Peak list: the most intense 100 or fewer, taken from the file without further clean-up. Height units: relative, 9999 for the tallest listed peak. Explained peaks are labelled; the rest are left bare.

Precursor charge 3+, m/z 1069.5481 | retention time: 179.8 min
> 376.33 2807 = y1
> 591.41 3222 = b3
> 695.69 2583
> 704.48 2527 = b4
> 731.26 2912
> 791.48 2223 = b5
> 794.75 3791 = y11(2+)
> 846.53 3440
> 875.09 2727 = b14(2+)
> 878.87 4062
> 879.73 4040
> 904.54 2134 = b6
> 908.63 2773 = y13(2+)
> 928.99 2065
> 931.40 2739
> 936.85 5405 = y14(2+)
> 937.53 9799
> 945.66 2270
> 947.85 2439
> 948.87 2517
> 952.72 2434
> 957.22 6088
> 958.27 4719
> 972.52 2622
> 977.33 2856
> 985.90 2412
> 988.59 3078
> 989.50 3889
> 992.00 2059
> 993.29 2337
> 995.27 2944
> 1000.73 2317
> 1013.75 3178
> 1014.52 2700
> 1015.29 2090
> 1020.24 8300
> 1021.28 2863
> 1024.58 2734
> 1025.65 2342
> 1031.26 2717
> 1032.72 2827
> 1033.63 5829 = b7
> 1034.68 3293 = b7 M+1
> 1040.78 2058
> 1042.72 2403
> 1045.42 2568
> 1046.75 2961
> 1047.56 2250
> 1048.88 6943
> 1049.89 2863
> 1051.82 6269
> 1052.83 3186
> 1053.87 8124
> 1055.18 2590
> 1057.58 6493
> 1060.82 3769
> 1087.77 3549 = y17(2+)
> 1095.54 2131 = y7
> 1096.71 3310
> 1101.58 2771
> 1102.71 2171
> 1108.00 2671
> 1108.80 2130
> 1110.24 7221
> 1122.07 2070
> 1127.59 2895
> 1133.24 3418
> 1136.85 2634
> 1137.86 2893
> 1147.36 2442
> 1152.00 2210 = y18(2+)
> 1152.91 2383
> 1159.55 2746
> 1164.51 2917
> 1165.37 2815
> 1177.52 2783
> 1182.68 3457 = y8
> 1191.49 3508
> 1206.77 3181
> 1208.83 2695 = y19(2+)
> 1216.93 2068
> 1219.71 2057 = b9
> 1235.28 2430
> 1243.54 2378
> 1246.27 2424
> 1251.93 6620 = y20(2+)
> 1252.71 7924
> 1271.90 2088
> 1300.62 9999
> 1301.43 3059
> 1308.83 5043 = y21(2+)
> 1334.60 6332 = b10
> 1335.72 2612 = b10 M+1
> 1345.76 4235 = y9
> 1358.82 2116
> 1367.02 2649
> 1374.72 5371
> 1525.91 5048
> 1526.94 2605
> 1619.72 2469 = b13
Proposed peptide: [TMT6plex]-MVMISLEGEDGLDEIYSFSESLRK[TMT6plex]
Probability: 99%
Elemental formula: C135[13C]8H230N30[15N]2O46S2
Theoretical neutral mass: 3205.6292 Da
Intensity explained: 23%
Protein: X-ray repair cross-complementing protein 5 (XRCC5, P13010)
Location: 210-233
Protein's organism: Homo sapiens

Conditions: Origin (species): Homo sapiens. Digestion: trypsin. Setup: Orbitrap Fusion Lumos, CID. Expect fragment mass errors of up to 0.5 m/z.